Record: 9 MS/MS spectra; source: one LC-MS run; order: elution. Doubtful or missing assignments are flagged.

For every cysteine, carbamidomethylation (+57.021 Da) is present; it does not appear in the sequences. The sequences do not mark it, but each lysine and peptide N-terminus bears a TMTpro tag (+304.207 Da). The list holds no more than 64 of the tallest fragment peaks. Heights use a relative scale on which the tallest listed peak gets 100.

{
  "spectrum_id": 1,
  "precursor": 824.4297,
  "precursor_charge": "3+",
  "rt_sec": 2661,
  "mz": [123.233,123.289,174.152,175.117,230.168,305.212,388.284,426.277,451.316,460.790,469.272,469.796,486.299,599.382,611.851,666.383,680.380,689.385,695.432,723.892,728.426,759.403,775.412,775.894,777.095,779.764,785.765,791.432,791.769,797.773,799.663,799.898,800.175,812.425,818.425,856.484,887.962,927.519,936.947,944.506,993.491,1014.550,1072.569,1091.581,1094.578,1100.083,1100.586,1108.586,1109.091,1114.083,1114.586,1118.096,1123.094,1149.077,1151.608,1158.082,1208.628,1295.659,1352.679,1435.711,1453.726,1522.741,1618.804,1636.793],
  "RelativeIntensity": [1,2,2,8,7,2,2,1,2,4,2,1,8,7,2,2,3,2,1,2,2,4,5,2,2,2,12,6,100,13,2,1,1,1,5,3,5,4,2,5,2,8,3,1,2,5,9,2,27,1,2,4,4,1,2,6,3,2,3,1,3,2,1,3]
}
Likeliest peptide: KNS[Phospho]TGSGHSAQELPTIR
Est. probability: 90%
Runners-up: KNST[Phospho]GSGHSAQELPTIR 5%
These differ only in where the modification sits.
Fragment annotation for the first candidate: y1 +R (175.117), y4 +PTI (486.299), y5 +L (599.382), y6 +E (728.426), y7 +Q (856.484), y8 +A (927.519), y9 +S (1014.550), y10 +H (1151.608), y11 +G (1208.628), y12 +S (1295.659), y13 +G (1352.679), y14 +T (1453.726), b2²⁺ +KN (426.277), b12²⁺ (936.947), b13²⁺ +L (993.491), b16²⁺ +PTI (1149.077), y4-NH3 (469.272), y14-H2O (1435.711), y15-H3PO4 (1522.741), y16-H3PO4 (1636.793), b3-H3PO4²⁺ (460.790), b7-H3PO4²⁺ (611.851), b8-H3PO4²⁺ (680.380), b9-H3PO4²⁺ (723.892), b12-H3PO4²⁺ (887.962), b13-H3PO4²⁺ (944.506), prec-H3PO4³⁺ (791.769), prec-H2O³⁺ (818.425), tag ion (305.212)

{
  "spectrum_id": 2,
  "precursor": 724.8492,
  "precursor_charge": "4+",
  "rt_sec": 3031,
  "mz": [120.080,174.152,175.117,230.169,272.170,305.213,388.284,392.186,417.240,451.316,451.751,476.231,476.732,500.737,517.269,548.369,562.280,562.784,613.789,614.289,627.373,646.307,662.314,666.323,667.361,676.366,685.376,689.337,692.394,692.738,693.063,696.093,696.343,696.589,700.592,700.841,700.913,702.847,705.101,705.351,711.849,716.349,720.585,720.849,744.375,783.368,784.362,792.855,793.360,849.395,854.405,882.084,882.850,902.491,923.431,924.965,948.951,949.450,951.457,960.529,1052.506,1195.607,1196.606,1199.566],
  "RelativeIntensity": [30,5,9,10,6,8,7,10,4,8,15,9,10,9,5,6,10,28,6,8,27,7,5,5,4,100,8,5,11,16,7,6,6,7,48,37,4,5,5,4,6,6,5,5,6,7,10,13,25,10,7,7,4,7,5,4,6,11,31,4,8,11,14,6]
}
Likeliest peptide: TSSPRS[Phospho]PPSSSEIFTPAHEENVR
Est. probability: 85%
Runners-up: TSS[Phospho]PRSPPSSSEIFTPAHEENVR 5%
These differ only in where the modification sits.
Fragment annotation for the first candidate: y1 +R (175.117), y4 +ENV (517.269), y5 +E (646.307), y6 +H (783.368), y6²⁺ (392.186), y7 +A (854.405), y8 +P (951.457), y8²⁺ (476.231), y9 +T (1052.506), y10 +F (1199.566), y17²⁺ (948.951), b5²⁺ (417.240), b6²⁺ +S[Phospho] (500.737), b12²⁺ (792.855), b13²⁺ +I (849.395), b6-H3PO4 (902.491), b6-H3PO4²⁺ (451.751), prec-NH3⁴⁺ (720.585), immonium F (120.080), tag ion (305.213), y8²⁺ M+1 (476.732), b12²⁺ M+1 (793.360), y17²⁺ M+1 (949.450)

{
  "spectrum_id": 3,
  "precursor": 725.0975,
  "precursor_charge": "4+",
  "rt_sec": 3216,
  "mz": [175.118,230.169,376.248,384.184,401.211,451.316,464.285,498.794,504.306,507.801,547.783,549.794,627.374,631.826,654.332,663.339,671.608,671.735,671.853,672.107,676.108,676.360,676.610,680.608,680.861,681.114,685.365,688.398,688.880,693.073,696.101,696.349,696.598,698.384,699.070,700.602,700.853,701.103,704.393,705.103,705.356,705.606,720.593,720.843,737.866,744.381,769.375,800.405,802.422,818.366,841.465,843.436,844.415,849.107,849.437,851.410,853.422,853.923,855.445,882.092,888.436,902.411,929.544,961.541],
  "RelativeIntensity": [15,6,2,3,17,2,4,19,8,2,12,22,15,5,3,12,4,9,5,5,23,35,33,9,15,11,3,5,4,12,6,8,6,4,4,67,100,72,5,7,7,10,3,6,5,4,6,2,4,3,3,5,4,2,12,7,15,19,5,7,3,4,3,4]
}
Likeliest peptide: AGAPLGRS[Phospho]PAPDSAS[Phospho]PTRLTEPER
Est. probability: 80%
Runners-up: AGAPLGRS[Phospho]PAPDS[Phospho]ASPTRLTEPER 5%
These differ only in where the modification sits.
Fragment annotation for the first candidate: y1 +R (175.118), y3 +PE (401.211), y6 +LTE (744.381), y9²⁺ +PTR (549.794), y14²⁺ (818.366), y16²⁺ +PA (902.411), b1 +A (376.248), b3 +GA (504.306), b7²⁺ (464.285), b8²⁺ +S[Phospho] (547.783), b10²⁺ +PA (631.826), b12²⁺ +PD (737.866), y3-NH3 (384.184), y12-H3PO4²⁺ (663.339), y14-H3PO4²⁺ (769.375), y16-H3PO4²⁺ (853.422), b8-H3PO4²⁺ (498.794), b12-H3PO4²⁺ (688.880), b15-H3PO4²⁺ (851.410), prec-H3PO4⁴⁺ (700.602), prec-H2O⁴⁺ (720.593), prec-NH3⁴⁺ (720.843), prec-H3PO4⁴⁺ M+1 (700.853), prec-H3PO4⁴⁺ M+2 (701.103), y16-H3PO4²⁺ M+1 (853.923)

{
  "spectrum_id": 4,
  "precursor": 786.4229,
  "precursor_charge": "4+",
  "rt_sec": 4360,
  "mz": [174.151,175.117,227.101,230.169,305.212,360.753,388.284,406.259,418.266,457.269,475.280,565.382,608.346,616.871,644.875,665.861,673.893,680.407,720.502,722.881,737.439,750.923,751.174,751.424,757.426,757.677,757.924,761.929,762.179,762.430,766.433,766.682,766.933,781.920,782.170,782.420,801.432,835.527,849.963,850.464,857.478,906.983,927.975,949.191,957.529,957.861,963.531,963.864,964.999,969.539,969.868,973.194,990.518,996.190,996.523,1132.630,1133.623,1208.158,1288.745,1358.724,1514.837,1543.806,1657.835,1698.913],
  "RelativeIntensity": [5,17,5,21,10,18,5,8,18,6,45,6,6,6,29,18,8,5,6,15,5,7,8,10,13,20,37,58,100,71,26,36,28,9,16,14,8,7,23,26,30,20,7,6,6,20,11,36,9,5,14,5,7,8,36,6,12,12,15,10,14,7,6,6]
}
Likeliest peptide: TS[Phospho]PLKDNPSPEPQLDDIKR
Est. probability: 99%
Fragment annotation: y1 +R (175.117), y3 +IK (720.502), y3²⁺ (360.753), y4 +D (835.527), y4²⁺ (418.266), y8 (1288.745), y8²⁺ (644.875), y10 +PE (1514.837), y10²⁺ (757.924), y11²⁺ +S (801.432), y12 +P (1698.913), y12²⁺ (849.963), y13²⁺ +N (906.983), y17³⁺ (857.478), b1 +T (406.259), b5²⁺ (608.346), b6²⁺ +D (665.861), b7²⁺ +N (722.881), b11²⁺ (927.975), b2-H3PO4 (475.280), b6-H3PO4²⁺ (616.871), b7-H3PO4²⁺ (673.893), prec-H3PO4⁴⁺ (761.929), prec-H2O⁴⁺ (781.920), prec-NH3⁴⁺ (782.170), PE internal (227.101), tag ion (305.212), prec-H3PO4⁴⁺ M+1 (762.179), prec-H3PO4⁴⁺ M+2 (762.430), prec-NH3⁴⁺ M+1 (782.420), y12²⁺ M+1 (850.464)

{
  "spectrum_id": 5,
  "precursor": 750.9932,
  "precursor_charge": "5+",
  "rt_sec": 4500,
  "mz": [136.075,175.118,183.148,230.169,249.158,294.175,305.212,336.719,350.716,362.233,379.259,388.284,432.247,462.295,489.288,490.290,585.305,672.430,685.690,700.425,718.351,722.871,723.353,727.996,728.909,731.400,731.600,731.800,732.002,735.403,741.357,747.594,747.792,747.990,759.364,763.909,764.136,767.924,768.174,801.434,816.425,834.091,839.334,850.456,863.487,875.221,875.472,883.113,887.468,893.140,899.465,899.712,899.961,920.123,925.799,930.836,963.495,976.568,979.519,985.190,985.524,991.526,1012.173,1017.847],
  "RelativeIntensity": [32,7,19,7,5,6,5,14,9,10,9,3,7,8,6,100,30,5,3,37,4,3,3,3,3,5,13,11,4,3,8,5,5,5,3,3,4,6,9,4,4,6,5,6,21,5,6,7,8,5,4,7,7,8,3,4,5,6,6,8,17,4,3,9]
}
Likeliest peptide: GQPIYIQFSNHKELKTDSS[Phospho]PNQAR
Est. probability: 70%
Runners-up: GQPIYIQFSNHKELKTDS[Phospho]SPNQAR 15%
These differ only in where the modification sits.
Fragment annotation for the first candidate: y1 +R (175.118), y5 (585.305), y7 +SS[Phospho] (839.334), y16³⁺ (834.091), y17³⁺ +F (883.113), y18³⁺ +Q (925.799), y19³⁺ +I (963.495), y20³⁺ +Y (1017.847), b1 +G (362.233), b2 +Q (490.290), b4 +PI (700.425), b5 +Y (863.487), b6 +I (976.568), y7-H3PO4 (741.357), y12-H3PO4²⁺ (816.425), a2 (462.295), a4 (672.430), prec-H3PO4⁵⁺ (731.400), prec-NH3⁵⁺ (747.594), immonium Y (136.075), tag ion (305.212), prec-H3PO4⁵⁺ M+1 (731.600), prec-H3PO4⁵⁺ M+2 (731.800), prec-H3PO4⁵⁺ M+3 (732.002), prec-NH3⁵⁺ M+1 (747.792), prec-NH3⁵⁺ M+2 (747.990)

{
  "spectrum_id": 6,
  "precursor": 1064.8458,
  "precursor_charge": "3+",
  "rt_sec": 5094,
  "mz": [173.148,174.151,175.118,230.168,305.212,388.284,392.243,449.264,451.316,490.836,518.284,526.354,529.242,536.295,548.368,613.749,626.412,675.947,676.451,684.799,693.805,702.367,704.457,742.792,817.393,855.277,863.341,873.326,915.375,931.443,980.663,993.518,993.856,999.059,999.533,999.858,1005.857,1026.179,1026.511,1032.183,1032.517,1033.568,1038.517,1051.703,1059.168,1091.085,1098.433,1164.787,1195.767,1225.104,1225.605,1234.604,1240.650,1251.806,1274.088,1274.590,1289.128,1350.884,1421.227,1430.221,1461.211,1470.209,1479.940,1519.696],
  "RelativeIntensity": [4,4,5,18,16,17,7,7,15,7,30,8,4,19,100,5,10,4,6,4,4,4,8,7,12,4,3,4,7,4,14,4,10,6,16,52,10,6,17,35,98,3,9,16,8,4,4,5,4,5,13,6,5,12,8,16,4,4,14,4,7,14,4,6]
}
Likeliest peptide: SGSPS[Phospho]DNS[Phospho]GAEEMEVSLAKPK
Est. probability: 60%
Runners-up: SGS[Phospho]PSDNS[Phospho]GAEEMEVSLAKPK 40%
These differ only in where the modification sits.
Fragment annotation for the first candidate: y1 +K (451.316), y2 +P (548.368), y3 +K (980.663), y3²⁺ (490.836), y4 +A (1051.703), y4²⁺ (526.354), y5 +L (1164.787), y6 +S (1251.806), y6²⁺ (626.412), y7 +V (1350.884), y7²⁺ (675.947), y13²⁺ (999.059), b1 +S (392.243), b2 +G (449.264), b3 +S (536.295), b6 +PS[Phospho]D (915.375), y14-H3PO4²⁺ (1033.568), b3-H2O (518.284), b5-H3PO4 (702.367), b6-H3PO4 (817.393), b7-H3PO4 (931.443), b8-H3PO4 (1098.433), b19-H3PO4²⁺ (1274.088), prec-H3PO4³⁺ (1032.183), prec-NH3³⁺ (1059.168), SLAK internal (704.457), tag ion (305.212), prec-H3PO4³⁺ M+1 (1032.517), b19-H3PO4²⁺ M+1 (1274.590)

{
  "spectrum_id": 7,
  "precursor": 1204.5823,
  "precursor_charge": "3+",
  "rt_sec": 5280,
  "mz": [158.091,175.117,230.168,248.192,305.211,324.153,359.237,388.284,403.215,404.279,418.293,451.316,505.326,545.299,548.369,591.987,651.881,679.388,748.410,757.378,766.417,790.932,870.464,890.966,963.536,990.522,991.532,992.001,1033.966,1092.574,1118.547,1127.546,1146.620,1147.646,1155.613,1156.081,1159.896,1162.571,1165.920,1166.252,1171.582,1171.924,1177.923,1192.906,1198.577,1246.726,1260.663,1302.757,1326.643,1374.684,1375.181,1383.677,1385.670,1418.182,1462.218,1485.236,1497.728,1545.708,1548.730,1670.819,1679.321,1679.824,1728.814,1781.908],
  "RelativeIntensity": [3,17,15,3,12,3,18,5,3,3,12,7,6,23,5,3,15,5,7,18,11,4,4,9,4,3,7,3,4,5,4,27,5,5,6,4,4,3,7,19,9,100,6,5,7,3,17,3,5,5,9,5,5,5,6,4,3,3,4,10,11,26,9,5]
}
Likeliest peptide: LSSSSPGATVS[Phospho]PSSSDAEYDKLPDADLAR
Est. probability: 90%
Fragment annotation: y1 +R (175.117), y3 +LA (359.237), y5 +AD (545.299), y7 +PD (757.378), y8 +L (870.464), y9 +K (1302.757), y9²⁺ (651.881), y11²⁺ +YD (790.932), y13²⁺ +AE (890.966), y15²⁺ +SD (992.001), y18²⁺ +PSS (1127.546), b1 +L (418.293), b2 +S (505.326), b4 +SS (679.388), b5 +S (766.417), b8 +PGA (991.532), b9 +T (1092.574), y1-NH3 (158.091), y18-H2O²⁺ (1118.547), y24-H3PO4²⁺ (1374.684), y25-H3PO4²⁺ (1418.182), y27-NH3²⁺ (1545.708), y28-H3PO4²⁺ (1548.730), b5-H2O (748.410), b11-H3PO4 (1260.663), b24-H3PO4²⁺ (1485.236), a8 (963.536), prec-H3PO4³⁺ (1171.924), prec-H2O³⁺ (1198.577), tag ion (305.211), y24-H3PO4²⁺ M+1 (1375.181)

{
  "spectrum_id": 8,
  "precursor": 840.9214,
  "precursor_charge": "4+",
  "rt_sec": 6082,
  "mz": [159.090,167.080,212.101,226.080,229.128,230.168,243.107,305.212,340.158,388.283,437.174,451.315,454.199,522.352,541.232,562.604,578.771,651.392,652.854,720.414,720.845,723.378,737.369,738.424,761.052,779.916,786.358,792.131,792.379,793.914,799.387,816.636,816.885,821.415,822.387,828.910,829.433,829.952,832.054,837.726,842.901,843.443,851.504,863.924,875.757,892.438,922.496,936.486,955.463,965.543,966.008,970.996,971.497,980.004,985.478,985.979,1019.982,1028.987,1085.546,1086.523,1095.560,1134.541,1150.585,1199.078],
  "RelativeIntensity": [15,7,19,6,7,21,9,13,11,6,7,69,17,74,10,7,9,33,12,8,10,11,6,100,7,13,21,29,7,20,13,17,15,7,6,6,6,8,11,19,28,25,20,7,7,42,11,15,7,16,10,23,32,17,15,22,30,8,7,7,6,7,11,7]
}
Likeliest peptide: RS[Phospho]QERDNLGMLVWSPNQNLSEAK
Est. probability: 99%
Fragment annotation: y1 +K (451.315), y2 +A (522.352), y3 +E (651.392), y4 +S (738.424), y5 +L (851.504), y6 +N (965.543), y9²⁺ +PNQ (652.854), b6²⁺ (578.771), b9²⁺ +NLG (720.845), b10²⁺ +M (786.358), b11²⁺ +L (842.901), b12²⁺ +V (892.438), b13²⁺ +W (985.478), b14²⁺ +S (1028.987), b16²⁺ +PN (1134.541), b17³⁺ +Q (799.387), y4-H2O (720.414), b10-H3PO4²⁺ (737.369), b11-H3PO4²⁺ (793.914), b12-H3PO4²⁺ (843.443), b13-H3PO4²⁺ (936.486), b14-H3PO4²⁺ (980.004), b14-H2O²⁺ (1019.982), b16-H3PO4²⁺ (1085.546), PN internal (212.101), NQ internal (243.107), PNQ internal (340.158), PNQN internal (454.199), immonium W (159.090), tag ion (305.212), b13²⁺ M+1 (985.979)

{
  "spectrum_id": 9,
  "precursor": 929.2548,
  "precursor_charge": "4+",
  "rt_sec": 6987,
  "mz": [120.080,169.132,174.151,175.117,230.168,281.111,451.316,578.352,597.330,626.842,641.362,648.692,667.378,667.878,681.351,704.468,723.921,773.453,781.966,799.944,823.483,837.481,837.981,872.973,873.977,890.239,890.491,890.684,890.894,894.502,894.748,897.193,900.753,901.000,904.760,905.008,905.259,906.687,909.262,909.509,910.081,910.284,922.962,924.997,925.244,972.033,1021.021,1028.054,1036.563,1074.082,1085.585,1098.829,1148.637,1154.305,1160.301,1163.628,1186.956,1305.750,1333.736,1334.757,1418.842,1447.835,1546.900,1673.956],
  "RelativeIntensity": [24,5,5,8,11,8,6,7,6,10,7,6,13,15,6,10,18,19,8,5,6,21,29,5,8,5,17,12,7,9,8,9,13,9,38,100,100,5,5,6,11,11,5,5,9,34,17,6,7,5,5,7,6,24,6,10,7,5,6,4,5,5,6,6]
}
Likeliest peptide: LIRPEYAWIVQPVSGAVYDRPGAS[Phospho]PKR
Est. probability: 85%
Fragment annotation: y1 +R (175.117), y3 +PK (704.468), y8²⁺ (626.842), y14²⁺ (922.962), y16²⁺ +PV (1021.021), b8 (1333.736), b8²⁺ (667.378), b9²⁺ +I (723.921), b10²⁺ +V (773.453), b11 +Q (1673.956), b11²⁺ (837.481), y14-H3PO4²⁺ (873.977), y16-H3PO4²⁺ (972.033), a8 (1305.750), prec-H3PO4⁴⁺ (904.760), prec-NH3⁴⁺ (924.997), b8²⁺ M+1 (667.878), b11²⁺ M+1 (837.981), prec-H3PO4⁴⁺ M+1 (905.008), prec-H3PO4⁴⁺ M+2 (905.259), prec-NH3⁴⁺ M+1 (925.244)

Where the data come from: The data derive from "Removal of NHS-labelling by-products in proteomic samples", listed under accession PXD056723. Organisms in this study: Homo sapiens and Bos taurus. Sample details: strain: Expi293; material: cell line tryptic peptides; treatment: pooled quench conditions; extract: phosphopeptide enriched (Zr IMAC); pooled channels: Tris, hydroxylamine, methylamine quench. enzyme=trypsin. MS2 spectra: HCD, acquired on Orbitrap Ascend.